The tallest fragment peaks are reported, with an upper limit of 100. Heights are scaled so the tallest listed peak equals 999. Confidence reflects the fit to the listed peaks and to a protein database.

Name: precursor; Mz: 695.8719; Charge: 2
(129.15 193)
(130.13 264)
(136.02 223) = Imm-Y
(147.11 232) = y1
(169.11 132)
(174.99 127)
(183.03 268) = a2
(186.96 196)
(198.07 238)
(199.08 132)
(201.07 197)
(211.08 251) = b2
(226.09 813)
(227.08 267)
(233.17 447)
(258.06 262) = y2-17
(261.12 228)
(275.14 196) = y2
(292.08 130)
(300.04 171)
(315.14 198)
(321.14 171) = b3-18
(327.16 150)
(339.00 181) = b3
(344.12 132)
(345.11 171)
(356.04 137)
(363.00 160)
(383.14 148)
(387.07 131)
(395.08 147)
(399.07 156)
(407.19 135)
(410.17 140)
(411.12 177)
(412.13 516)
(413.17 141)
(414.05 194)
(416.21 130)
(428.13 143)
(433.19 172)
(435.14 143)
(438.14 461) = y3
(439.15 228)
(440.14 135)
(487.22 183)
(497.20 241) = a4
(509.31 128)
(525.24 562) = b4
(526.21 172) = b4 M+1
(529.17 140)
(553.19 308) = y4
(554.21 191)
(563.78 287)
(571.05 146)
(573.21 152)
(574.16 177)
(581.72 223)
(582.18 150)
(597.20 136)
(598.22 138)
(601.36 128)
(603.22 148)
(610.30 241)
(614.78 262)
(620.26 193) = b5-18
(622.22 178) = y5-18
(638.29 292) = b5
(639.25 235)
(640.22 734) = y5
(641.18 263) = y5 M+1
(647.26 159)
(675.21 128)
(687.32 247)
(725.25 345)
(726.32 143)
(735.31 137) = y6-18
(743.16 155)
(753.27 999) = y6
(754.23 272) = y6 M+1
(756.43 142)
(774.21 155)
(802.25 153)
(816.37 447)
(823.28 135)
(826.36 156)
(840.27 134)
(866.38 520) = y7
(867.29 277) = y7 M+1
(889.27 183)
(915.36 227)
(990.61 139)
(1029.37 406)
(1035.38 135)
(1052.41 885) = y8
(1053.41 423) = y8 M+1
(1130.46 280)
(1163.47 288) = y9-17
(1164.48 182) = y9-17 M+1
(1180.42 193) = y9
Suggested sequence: LPQWLLSDYQK, 0.99
Formula: C66H99N15O18
Calculated monoisotopic mass: 1389.7293 Da
Error: -0.0 ppm
Share of listed intensity explained: 40%
Backbone bonds with an ion: 9 of 10
Order not shown by the fragments: L1-P2

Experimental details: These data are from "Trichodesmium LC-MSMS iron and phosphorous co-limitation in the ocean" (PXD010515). organism=Trichodesmium erythraeum IMS101. Conditions of this sample: strain: IMS101. For digestion, trypsin was used. Recorded on Orbitrap Fusion. Fragment m/z values are accurate only to about 0.5.